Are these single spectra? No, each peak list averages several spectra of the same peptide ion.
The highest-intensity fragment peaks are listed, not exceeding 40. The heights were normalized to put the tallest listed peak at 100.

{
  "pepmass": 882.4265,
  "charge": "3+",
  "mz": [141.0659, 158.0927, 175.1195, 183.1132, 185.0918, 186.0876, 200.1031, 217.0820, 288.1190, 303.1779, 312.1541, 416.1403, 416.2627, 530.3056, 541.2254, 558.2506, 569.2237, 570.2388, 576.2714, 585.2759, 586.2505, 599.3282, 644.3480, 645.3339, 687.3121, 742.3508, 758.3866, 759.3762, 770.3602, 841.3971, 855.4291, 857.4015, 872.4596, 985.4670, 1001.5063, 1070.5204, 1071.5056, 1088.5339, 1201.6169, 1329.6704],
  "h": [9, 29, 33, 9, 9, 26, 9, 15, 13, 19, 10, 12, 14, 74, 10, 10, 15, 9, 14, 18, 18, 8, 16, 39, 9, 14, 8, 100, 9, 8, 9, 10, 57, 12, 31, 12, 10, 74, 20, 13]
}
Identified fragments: 158.0927 -> a2, 175.1195 -> y1, 186.0876 -> b2, 200.1031 -> int(AQ), 217.0820 -> int(SE), 288.1190 -> int(TEG), 303.1779 -> y2, 416.1403 -> b4, 416.2627 -> y3, 530.3056 -> y4, 558.2506 -> a6, 569.2237 -> b6-17, 586.2505 -> b6, 645.3339 -> y5, 742.3508 -> y6-17, 759.3762 -> y6, 855.4291 -> y7-17, 857.4015 -> b9, 872.4596 -> y7, 985.4670 -> b10, 1001.5063 -> y8, 1070.5204 -> y9-18, 1071.5056 -> y9-17, 1088.5339 -> y9, 1201.6169 -> y10, 1329.6704 -> y12
Sequence: NAN[Deamidated]DGISLAQTTEGALSEINN[Deamidated]NLQR - low, 60%; else NAN[Deamidated]DGISLAQTTEGALSEIN[Deamidated]NNLQR - very low, 15%; else NAN[Deamidated]DGISLAQTTEGALSEINNN[Deamidated]LQR - very low, 10%; else N[Deamidated]ANDGISLAQTTEGALSEINN[Deamidated]NLQR - very low, 10%
The doubt is over which residue is modified.

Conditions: The analysed material came from Escherichia coli. Fragment ions were generated by HCD.